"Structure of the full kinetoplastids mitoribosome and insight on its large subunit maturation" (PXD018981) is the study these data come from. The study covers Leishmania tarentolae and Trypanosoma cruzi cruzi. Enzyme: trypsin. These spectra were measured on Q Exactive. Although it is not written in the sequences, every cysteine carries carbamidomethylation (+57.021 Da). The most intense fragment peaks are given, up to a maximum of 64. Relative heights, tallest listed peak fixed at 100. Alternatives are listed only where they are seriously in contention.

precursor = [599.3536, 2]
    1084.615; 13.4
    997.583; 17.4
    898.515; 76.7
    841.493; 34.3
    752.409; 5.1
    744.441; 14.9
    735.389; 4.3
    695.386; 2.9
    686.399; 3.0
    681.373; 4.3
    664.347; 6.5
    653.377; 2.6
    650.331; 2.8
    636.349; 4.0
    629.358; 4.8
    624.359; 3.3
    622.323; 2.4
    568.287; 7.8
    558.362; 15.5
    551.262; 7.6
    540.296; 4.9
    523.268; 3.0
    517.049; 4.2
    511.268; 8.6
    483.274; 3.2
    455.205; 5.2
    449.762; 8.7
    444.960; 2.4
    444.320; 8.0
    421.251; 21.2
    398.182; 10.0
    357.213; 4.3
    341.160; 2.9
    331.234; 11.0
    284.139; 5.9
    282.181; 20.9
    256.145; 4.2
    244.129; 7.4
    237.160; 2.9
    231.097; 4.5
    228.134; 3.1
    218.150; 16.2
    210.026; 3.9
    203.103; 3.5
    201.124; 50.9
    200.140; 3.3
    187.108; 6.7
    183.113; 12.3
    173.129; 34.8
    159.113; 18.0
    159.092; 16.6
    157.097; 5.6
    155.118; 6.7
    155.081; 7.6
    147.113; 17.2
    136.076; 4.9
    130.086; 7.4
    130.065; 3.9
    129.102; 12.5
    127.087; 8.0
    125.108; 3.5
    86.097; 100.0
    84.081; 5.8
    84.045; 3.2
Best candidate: LSVGPWNILAK
Confidence in the match: confident, 99%
Runners-up: none close
Formula: C57H92N14O14
Intensity explained: 85%
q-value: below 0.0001
Organism: Leishmania tarentolae
Peak annotations:
    1084.615; 13.4 <y(10)>
    997.583; 17.4 <y(9)>
    898.515; 76.7 <y(8)>
    841.493; 34.3 <y(7)>
    752.409; 5.1 <n/a>
    744.441; 14.9 <y(6)>
    735.389; 4.3 <n/a>
    695.386; 2.9 <PWNILA internal>
    686.399; 3.0 <n/a>
    681.373; 4.3 <n/a>
    664.347; 6.5 <n/a>
    653.377; 2.6 <n/a>
    650.331; 2.8 <n/a>
    636.349; 4.0 <n/a>
    629.358; 4.8 <n/a>
    624.359; 3.3 <n/a>
    622.323; 2.4 <n/a>
    568.287; 7.8 <n/a>
    558.362; 15.5 <y(5)>
    551.262; 7.6 <n/a>
    540.296; 4.9 <n/a>
    523.268; 3.0 <n/a>
    517.049; 4.2 <n/a>
    511.268; 8.6 <PWNI internal>
    483.274; 3.2 <n/a>
    455.205; 5.2 <GPWN internal>
    449.762; 8.7 <y(8)++>
    444.960; 2.4 <n/a>
    444.320; 8.0 <y(4)>
    421.251; 21.2 <y(7)++>
    398.182; 10.0 <PWN internal>
    357.213; 4.3 <b(4)>
    341.160; 2.9 <GPW internal>
    331.234; 11.0 <y(3)>
    284.139; 5.9 <PW internal>
    282.181; 20.9 <b(3)-H2O>
    256.145; 4.2 <PW-CO internal>
    244.129; 7.4 <SVG internal>
    237.160; 2.9 <n/a>
    231.097; 4.5 <n/a>
    228.134; 3.1 <NI internal>
    218.150; 16.2 <y(2)>
    210.026; 3.9 <n/a>
    203.103; 3.5 <n/a>
    201.124; 50.9 <b(2)>
    200.140; 3.3 <y(2)-H2O>
    187.108; 6.7 <SV internal>
    183.113; 12.3 <b(2)-H2O>
    173.129; 34.8 <a(2)>
    159.113; 18.0 <SV-CO internal>
    159.092; 16.6 <imm W>
    157.097; 5.6 <VG internal>
    155.118; 6.7 <n/a>
    155.081; 7.6 <GP internal>
    147.113; 17.2 <y(1)>
    136.076; 4.9 <n/a>
    130.086; 7.4 <y(1)-NH3>
    130.065; 3.9 <n/a>
    129.102; 12.5 <y(1)-H2O>
    127.087; 8.0 <GP-CO internal>
    125.108; 3.5 <n/a>
    86.097; 100.0 <imm L/I>
    84.081; 5.8 <imm K-NH3>
    84.045; 3.2 <n/a>